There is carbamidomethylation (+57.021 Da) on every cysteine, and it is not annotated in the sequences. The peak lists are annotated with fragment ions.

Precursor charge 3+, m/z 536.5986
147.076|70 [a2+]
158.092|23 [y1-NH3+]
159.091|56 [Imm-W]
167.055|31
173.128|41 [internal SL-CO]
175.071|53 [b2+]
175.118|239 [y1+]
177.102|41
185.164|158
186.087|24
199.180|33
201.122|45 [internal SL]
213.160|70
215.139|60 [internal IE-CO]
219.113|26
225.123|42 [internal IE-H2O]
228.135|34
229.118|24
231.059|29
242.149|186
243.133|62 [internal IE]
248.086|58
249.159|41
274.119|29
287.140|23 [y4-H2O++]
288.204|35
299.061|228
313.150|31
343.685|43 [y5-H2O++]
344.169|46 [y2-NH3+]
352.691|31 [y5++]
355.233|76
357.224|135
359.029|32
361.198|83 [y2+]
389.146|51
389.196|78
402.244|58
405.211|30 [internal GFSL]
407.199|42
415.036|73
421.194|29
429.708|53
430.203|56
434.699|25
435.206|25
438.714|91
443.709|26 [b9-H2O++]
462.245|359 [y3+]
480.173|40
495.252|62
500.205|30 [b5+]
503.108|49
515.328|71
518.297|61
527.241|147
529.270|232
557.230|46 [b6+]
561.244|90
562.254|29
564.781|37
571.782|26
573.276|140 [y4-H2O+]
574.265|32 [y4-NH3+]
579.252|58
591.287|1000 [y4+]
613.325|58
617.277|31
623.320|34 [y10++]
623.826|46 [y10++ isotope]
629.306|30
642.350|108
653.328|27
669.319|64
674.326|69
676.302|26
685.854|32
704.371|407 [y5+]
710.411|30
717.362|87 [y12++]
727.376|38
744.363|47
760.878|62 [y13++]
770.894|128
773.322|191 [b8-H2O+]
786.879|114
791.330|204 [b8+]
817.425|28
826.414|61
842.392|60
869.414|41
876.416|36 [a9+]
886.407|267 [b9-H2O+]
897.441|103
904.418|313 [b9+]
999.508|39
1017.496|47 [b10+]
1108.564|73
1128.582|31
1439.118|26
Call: SSSTHGFSLIETWR
Confidence: 0.99
Molecular formula: C71H106N20O23 | Bonds covered: 11 of 13 | Observed mass: 1606.774 Da

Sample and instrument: The analysed material came from Arabidopsis thaliana. For digestion, trypsin was used.